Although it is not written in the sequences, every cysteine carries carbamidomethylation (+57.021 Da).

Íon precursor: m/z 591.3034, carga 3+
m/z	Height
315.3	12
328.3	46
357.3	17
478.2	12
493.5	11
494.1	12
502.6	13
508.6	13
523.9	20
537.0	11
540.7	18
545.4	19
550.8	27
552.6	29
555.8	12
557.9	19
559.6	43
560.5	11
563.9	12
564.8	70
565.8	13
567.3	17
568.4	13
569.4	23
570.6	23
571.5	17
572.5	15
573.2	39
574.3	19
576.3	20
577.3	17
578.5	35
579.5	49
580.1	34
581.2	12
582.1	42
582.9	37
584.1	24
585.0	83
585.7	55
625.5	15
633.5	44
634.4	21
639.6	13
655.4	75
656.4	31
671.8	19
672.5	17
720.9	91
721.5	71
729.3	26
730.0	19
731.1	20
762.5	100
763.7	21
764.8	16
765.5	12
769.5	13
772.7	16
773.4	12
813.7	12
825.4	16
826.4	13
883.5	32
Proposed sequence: VKGPGISSYGGNPQDAPK (0.99)
Modifications: none | Formula: C77H122N22O26 | Theoretical neutral mass: 1770.8901 Da | Cleavages seen: 7 of 17 | Precursor neutral mass: 1770.888 Da | Order not fixed by the main ion series: V1-S7, P13-D15, A16-P17
Fragment ions:
- 315.3: y3
- 655.4: y6
- 328.3: y6++
- 769.5: y7
- 883.5: y9
- 523.9: y10++
- 567.3: y11++
- 639.6: b7
- 502.6: b11++
- 559.6: b12++
- 729.3: b15++
- 813.7: b17++
- 585.7: prec-H2O+++
- 656.4: y6 M+1

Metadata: Sampled organism(s): Equus caballus. Protease used: trypsin. Which instrument? Orbitrap Fusion. Low-resolution MS/MS; allow 0.5 m/z on fragment masses.